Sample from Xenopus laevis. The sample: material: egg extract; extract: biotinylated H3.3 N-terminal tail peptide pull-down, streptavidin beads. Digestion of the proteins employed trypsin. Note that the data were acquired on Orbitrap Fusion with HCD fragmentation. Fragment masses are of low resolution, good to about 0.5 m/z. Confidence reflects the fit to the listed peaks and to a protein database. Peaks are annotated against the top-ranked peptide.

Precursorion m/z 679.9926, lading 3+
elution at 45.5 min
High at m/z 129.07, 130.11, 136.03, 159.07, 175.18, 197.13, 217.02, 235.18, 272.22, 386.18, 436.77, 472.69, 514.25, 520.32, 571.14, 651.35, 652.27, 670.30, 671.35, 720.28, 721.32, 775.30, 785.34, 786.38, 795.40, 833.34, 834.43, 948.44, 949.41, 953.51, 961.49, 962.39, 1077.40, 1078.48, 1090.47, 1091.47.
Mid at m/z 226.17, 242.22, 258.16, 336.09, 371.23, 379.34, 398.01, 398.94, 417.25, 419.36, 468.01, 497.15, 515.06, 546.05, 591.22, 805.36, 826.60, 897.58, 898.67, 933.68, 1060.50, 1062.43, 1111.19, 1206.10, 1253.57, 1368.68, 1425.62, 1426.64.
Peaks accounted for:
- 175.18: y1 +R
- 272.22: y2 +P
- 386.18: y3 +N
- 514.25: y4 +Q
- 670.30: y6 +GV
- 785.34: y7 +D
- 948.44: y8 +Y
- 1077.40: y9 +E
- 520.32: b4
- 591.22: b5 +A
- 720.28: b6 +E
- 833.34: b7 +L
- 417.25: b7++
- 961.49: b8 +Q
- 1090.47: b9 +E
- 546.05: b9++
- 1253.57: b10 +Y
- 1368.68: b11 +D
- 1425.62: b12 +G
- 497.15: y4-NH3
- 235.18: a2
- 336.09: a3
- 805.36: a7
- 472.69: b8-NH3++ or b8-H2O++
- 136.03: immonium Y
- 515.06: y4 13C
- 671.35: y6 13C
- 721.32: b6 13C
- 786.38: y7 13C
- 834.43: b7 13C
- 949.41: y8 13C
- 962.39: b8 13C
- 1078.48: y9 13C
- 1091.47: b9 13C
- 1426.64: b12 13C
Sequence: DFTRAELQEYDGVQNPR (prob. 99%)
Mods: none
Molecular formula: C87H132N26O31
Calculated mass: 2036.9552 Da
Precursor mass error: +0.4 ppm
Explained intensity: 68%
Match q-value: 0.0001
Taxon: Xenopus laevis
Precursor neutral mass: 2036.956 Da